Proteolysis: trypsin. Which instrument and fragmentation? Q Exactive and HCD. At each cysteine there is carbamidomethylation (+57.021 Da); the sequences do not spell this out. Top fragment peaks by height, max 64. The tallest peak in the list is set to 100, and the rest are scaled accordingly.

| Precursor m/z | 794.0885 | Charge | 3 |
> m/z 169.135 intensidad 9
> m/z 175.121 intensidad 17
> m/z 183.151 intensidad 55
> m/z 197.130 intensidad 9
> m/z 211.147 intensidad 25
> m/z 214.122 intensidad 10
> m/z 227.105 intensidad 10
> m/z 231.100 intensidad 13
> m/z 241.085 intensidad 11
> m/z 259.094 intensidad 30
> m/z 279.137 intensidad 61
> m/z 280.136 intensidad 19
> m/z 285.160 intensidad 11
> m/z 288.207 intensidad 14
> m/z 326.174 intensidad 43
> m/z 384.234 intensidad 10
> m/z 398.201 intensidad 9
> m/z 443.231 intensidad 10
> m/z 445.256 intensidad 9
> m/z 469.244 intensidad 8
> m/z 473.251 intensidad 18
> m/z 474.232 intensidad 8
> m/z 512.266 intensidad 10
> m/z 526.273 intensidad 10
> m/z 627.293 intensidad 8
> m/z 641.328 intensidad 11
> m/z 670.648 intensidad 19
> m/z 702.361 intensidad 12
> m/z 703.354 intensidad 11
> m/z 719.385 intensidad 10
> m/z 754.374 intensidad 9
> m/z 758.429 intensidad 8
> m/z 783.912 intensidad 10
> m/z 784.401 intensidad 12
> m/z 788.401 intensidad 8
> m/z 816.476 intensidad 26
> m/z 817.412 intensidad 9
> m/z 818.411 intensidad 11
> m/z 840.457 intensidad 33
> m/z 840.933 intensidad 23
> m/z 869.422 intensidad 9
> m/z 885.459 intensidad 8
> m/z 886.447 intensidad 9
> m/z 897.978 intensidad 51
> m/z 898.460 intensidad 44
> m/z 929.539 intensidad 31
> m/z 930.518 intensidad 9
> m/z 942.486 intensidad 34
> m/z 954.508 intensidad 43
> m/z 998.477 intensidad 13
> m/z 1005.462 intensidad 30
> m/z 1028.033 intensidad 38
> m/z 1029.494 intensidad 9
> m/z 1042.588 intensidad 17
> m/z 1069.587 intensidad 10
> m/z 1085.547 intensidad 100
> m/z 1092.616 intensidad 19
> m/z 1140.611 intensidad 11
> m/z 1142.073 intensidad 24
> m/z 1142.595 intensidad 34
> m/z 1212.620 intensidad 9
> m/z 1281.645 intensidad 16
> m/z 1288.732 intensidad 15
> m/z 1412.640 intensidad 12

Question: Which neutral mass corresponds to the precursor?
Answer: 2379.244 Da, from (m/z − 1.00728) × 3.

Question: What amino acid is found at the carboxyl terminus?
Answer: That is arginine (R).

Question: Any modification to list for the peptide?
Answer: None.

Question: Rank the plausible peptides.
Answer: PLDFLDLERPPTTPQNEEIR (0.99)

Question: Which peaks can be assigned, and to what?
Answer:
175.12: y1
183.15: a2
211.15: b2
288.21: y2
326.17: b3
443.23: y7(2+)
473.25: b4
641.33: y11(2+)
719.39: y12(2+)
783.91: y13(2+)
788.40: y6
840.46: y14(2+)
885.46: y7
897.98: y15(2+)
954.51: y16(2+)
1028.03: y17(2+)
1085.55: y18(2+)
1142.07: y19(2+)
1281.65: y11

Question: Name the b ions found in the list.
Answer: b2, b3 and b4.

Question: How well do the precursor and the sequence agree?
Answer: The deviation from the calculated m/z of 794.0763 is +15.4 ppm.

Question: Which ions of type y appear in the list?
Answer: y1, y2, y6, y7, y11, y12, y13, y14, y15, y16, y17, y18 and y19.

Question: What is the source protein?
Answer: Mitochondrial fission factor (MFF, Q9GZY8), residues 126 to 145.